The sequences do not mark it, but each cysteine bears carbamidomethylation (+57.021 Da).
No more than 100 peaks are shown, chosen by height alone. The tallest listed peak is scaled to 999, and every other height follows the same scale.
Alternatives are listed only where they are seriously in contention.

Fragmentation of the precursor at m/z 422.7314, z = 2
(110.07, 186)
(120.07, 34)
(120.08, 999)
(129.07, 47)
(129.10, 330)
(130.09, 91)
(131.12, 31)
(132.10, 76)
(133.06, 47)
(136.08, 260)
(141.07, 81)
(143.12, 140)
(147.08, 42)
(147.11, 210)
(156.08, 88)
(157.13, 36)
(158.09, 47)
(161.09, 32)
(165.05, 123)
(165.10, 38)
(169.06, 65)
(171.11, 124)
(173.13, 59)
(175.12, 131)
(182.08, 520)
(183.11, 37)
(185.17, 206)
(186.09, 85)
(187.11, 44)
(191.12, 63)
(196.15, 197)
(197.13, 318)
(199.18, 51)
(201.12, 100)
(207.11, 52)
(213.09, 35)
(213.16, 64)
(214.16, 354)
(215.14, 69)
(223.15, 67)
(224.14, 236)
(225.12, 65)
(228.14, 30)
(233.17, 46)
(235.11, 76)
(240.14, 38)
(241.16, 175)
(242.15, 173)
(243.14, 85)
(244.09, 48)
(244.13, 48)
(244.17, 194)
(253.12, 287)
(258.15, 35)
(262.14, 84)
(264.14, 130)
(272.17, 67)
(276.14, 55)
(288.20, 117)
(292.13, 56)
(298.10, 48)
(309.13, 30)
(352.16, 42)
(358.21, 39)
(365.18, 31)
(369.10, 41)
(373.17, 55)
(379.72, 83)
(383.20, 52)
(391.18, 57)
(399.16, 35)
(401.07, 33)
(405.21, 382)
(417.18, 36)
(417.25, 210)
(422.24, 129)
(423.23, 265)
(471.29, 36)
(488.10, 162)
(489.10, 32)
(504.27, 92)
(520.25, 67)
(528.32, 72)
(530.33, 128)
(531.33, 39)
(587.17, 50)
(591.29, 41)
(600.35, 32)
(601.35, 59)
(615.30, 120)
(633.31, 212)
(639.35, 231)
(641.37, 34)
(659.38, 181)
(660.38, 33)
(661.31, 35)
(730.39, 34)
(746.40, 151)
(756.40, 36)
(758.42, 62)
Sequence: ANELELR
Est. probability: 85%
Alternative assignments: something else 15%
Modified residues: none
Molecular formula: C35H61N11O13
Monoisotopic mass: 843.4450 Da
Precursor mass error: +3.8 ppm
Explained intensity: 10%
Bonds covered: 5 of 6
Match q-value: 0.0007
Protein match: Plectin (pleca, A0A8M9P1W1)
Location: 465-471
Protein's organism: Danio rerio
Neutral mass: 843.448 Da
Residues the ladder does not order: A1-N2
Fragment ions:
158.09 → a2+
169.06 → b2-NH3+
175.12 → y1+
186.09 → b2+
288.20 → y2+
298.10 → b3-NH3+
417.25 → y3+
530.33 → y4+
531.33 → y4+ 13C
641.37 → y5-H2O+
659.38 → y5+
660.38 → y5+ 13C
756.40 → y6-NH3+

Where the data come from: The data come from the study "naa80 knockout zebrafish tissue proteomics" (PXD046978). Source species: Danio rerio. Experimental condition: material: gut; genotype: wild type. For digestion, trypsin was used. Acquired on Orbitrap Exploris 480 with HCD.